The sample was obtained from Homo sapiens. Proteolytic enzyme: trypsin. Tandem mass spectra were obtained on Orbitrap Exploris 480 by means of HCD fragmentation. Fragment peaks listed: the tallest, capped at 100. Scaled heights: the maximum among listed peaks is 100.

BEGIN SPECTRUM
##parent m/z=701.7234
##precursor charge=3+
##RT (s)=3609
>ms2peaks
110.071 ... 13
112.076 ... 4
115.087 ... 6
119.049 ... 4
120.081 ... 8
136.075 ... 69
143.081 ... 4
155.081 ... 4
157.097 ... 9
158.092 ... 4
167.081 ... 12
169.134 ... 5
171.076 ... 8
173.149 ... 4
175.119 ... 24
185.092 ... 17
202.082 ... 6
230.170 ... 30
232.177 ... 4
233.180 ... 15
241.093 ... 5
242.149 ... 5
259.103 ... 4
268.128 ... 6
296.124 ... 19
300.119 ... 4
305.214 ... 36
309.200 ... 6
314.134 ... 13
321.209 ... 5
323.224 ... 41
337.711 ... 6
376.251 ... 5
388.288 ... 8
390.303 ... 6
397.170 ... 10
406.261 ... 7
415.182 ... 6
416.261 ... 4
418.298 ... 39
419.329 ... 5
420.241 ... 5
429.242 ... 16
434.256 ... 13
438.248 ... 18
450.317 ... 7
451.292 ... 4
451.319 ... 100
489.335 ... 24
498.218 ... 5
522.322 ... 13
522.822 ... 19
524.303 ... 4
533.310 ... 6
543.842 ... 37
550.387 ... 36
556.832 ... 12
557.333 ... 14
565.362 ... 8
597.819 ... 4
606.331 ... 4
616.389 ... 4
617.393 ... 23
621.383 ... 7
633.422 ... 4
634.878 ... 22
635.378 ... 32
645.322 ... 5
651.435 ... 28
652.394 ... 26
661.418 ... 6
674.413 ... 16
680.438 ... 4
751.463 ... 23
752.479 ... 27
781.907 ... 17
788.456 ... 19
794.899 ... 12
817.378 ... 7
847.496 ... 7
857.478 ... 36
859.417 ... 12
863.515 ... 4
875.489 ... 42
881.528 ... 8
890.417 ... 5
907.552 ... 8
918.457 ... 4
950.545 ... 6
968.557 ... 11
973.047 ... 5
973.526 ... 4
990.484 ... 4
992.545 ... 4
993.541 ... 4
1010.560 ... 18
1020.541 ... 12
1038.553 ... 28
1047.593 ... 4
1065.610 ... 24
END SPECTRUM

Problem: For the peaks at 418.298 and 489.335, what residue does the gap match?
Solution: Observed difference: 71.037. Matching residue: alanine (A). Residue mass: 71.037.

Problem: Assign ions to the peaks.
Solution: Y immonium (136.075); internal-PS-CO (157.097); internal-PS-H2O (167.081); internal-PS (185.092); internal-NS (202.082); internal-GNS-H2O (241.093); internal-GNS (259.103); internal-PSE-H2O (296.124); cleaved tag (305.214); internal-PSE (314.134); a1+ (390.303); internal-PSET (415.182); b1+ (418.298); y1+ (451.319); b2+ (489.335); y7-H2O++ (524.303); y7++ (533.310); y2+ (550.387); y8-NH3++ (606.331); b3+ (617.393); y3-H2O+ (633.422); y3+ (651.435); b4+ (674.413); y4+ (752.479); b5+ (788.456); a6+ (847.496); b6-H2O+ (857.478); y5-H2O+ (863.515); b6+ (875.489); y5+ (881.528); y6-H2O+ (950.545); y6+ (968.557); a7+ (1010.560); b7-H2O+ (1020.541); b7+ (1038.553); y7-H2O+ (1047.593); y7+ (1065.610)

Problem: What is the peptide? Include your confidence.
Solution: [TMTpro]-IAQGNSYPSETTVK[TMTpro] (prob. 99%)

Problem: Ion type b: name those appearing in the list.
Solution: b1, b2, b3, b4, b5, b6 and b7.

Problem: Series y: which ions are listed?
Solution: y1, y2, y3, y4, y5, y6 and y7.

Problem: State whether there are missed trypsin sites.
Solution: It has none.